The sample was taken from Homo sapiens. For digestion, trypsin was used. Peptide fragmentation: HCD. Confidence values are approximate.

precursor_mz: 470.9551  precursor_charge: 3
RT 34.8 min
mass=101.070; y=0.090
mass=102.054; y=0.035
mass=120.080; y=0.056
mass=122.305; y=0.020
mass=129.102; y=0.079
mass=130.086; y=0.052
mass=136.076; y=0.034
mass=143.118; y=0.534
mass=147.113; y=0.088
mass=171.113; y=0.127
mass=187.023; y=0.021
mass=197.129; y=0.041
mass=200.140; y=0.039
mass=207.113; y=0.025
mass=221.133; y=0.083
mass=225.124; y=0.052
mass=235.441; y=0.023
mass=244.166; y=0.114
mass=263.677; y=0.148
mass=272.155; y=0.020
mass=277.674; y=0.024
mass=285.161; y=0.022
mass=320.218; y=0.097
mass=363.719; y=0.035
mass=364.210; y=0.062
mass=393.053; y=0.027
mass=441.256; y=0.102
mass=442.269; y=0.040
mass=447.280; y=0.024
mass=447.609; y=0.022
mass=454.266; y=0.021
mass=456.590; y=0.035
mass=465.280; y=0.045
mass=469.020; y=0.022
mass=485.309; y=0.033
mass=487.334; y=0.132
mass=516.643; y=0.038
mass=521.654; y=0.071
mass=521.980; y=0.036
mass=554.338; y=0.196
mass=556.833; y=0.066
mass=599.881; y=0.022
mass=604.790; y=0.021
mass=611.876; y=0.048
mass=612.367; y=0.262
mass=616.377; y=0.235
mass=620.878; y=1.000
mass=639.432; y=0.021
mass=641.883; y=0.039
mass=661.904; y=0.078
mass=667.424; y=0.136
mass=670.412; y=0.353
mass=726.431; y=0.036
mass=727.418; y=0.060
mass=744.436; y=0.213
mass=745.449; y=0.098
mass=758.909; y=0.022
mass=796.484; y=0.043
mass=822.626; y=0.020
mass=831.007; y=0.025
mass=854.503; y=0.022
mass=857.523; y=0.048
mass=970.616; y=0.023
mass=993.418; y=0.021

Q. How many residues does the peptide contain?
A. A total of 12 residues.

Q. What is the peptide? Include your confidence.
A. AVNRLLQELRAK
Chance of being right: 0.99

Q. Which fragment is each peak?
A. 620.878: y10++, 143.118: a2, 670.412: y11++, 612.367: y10-NH3++, 616.377: y5, 744.436: y6, 554.338: b5, 667.424: b6, 487.334: y4, 171.113: b2, 441.256: b4, 101.070: Imm-Q, 147.113: y1, 221.133: b4++, 129.102: y1-H2O, 661.904: y11-NH3++, 364.210: y6-NH3++, 130.086: y1-NH3, 611.876: y10-H2O++, 857.523: y7, 465.280: precursor-NH3+++, 200.140: y2-H2O, 726.431: y6-H2O, 102.054: Imm-E, 363.719: y6-H2O++, 447.280: y11+++, 277.674: b5++, 639.432: a6